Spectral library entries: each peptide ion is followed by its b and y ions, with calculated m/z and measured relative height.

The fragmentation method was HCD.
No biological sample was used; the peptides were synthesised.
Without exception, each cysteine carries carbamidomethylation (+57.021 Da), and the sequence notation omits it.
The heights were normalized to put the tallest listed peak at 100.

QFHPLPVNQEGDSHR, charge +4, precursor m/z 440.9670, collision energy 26
```text
156.593,2 y2^2
175.119,13 y1
200.109,13 y3^2
257.622,2 y4^2
276.134,1 b2
286.133,12 y5^2
312.169,19 b5^2
312.178,19 y2
350.654,4 y6^2
360.695,15 b6^2
380.179,33 y10^3
399.210,31 y3
410.229,6 b7^2
413.193,20 b3
414.683,8 y7^2
467.251,14 b8^2
471.705,34 y8^2
510.246,3 b4
514.237,16 y4
521.239,10 y9^2
531.280,2 b9^2
569.765,89 y10^2
571.258,100 y5
623.330,29 b5
626.307,2 y11^2
674.834,4 y12^2
700.301,44 y6
819.451,11 b7
828.359,8 y7
933.494,3 b8
942.402,19 y8
1041.471,2 y9
```

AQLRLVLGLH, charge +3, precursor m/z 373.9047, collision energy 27
```text
156.077,100 y1
200.103,15 b2
220.137,2 y4^2
235.148,4 b4^2
269.161,7 y2
269.671,1 y5^2
291.690,2 b5^2
313.187,1 b3
326.182,19 y3
341.224,1 b6^2
404.264,8 y7^2
439.266,28 y4
460.806,88 y8^2
469.288,10 b4
524.835,28 y9^2
538.335,3 y5
582.372,12 b5
651.419,2 y6
681.441,7 b6
807.520,1 y7
851.546,1 b8
```

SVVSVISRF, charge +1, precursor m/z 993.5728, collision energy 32
```text
187.108,66 b2
286.176,66 b3
322.187,41 y2
373.208,100 b4
472.277,62 b5
828.494,64 b8
```